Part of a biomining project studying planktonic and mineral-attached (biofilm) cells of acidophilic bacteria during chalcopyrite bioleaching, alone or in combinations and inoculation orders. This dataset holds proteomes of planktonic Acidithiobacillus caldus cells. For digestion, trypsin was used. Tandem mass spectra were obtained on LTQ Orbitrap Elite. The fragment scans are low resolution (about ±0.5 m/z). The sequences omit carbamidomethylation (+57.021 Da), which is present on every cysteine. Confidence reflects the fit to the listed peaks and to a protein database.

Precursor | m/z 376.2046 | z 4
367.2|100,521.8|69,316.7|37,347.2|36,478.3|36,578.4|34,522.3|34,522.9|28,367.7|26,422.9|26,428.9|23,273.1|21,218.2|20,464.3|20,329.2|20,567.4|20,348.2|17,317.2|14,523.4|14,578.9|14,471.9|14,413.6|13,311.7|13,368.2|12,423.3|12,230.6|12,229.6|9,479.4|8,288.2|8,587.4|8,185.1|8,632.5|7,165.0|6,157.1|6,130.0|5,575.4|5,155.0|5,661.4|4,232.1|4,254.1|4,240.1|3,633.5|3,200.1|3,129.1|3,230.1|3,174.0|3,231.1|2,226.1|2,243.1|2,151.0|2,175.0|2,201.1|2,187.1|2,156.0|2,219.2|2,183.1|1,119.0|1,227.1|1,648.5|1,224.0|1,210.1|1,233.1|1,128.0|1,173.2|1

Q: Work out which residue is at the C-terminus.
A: It is lysine (K).

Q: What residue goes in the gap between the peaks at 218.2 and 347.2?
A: A residue mass of 129.0, that of glutamate (E), matches the observed gap of 129.0.

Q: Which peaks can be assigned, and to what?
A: 218.2 y2, 347.2 y3, 230.6 y4(2+), 575.4 y5, 288.2 y5(2+), 329.2 b3, 229.6 b4(2+), 428.9 b7(2+), 464.3 b8(2+), 521.8 b9(2+), 578.4 b10(2+), 200.1 y2-18, 240.1 b2-18

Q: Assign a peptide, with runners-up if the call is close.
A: RTAEERLADLEAK (high)

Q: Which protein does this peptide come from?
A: Uncharacterized protein (BAE27_10995, A0A1E7YL78), residues 12 to 24; it is shared, with other genes numbering 3.